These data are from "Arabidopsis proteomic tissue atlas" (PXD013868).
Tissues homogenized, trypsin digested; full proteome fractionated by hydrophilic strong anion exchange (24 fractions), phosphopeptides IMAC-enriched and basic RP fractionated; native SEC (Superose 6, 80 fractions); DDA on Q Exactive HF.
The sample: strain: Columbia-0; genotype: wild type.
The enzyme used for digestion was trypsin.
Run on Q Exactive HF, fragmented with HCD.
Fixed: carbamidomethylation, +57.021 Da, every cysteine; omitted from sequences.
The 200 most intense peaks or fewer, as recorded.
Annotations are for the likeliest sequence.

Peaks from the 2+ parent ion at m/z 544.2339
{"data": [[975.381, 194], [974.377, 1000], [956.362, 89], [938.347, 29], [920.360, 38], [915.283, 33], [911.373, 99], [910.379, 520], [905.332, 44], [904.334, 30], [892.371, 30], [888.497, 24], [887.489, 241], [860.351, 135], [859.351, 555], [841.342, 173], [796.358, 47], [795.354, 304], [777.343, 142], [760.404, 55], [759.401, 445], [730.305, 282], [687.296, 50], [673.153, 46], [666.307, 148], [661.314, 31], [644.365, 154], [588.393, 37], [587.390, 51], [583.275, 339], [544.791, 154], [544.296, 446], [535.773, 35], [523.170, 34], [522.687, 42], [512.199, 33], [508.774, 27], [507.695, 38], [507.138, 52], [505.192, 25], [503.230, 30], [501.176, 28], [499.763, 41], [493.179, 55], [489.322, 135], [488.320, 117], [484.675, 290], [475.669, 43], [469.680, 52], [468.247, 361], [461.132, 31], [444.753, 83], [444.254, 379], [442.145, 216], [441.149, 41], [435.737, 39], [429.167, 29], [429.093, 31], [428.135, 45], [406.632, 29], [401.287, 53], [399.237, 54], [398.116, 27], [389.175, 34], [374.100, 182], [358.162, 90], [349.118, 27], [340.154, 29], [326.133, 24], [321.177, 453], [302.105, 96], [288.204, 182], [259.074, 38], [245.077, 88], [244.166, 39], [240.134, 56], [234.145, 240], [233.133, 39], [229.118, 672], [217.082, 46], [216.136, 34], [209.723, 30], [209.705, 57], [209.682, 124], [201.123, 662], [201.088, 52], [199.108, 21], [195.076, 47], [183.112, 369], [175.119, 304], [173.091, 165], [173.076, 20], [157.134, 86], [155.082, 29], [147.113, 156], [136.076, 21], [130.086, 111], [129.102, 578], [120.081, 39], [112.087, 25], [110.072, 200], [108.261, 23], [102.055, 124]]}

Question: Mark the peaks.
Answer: 147.113 y1 +K; 234.145 y2 +S; 321.177 y3 +S; 468.247 y4 +F; 583.275 y5 +D; 730.305 y6 +M(+15.99); 859.351 y7 +E; 974.377 y8 +D; 229.118 b2 +LD; 358.162 b3 +E; 505.192 b4 +M(+15.99); 129.102 y1-H2O; 130.086 y1-NH3; 216.136 y2-H2O; 666.307 y6-CH4SO; 795.354 y7-CH4SO; 841.342 y7-H2O; 910.379 y8-CH4SO; 956.362 y8-H2O; 340.154 b3-H2O; 201.123 a2; 217.082 internal DE-CO; 245.077 internal DE; 507.138 internal DEM(+15.99)D; 102.055 immonium E; 120.081 immonium F; 796.358 y7-CH4SO iso1; 860.351 y7 iso1; 975.381 y8 iso1

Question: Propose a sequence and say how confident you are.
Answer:
- LDEM(+15.99)DFSSK | 0.99

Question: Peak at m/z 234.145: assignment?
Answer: m/z 234.145 is labelled y2, which refers to the last 2 residues (SK), charge 1+.

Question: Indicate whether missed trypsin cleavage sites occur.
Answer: Missed cleavages: none.

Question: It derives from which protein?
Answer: Chromatin structure-remodeling complex protein SYD (SYD, F4IHS2), residues 359 to 367 (other genes whose proteins hold it: 4).

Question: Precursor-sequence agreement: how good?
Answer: From the calculated m/z, 544.2342, an error of -0.6 ppm follows.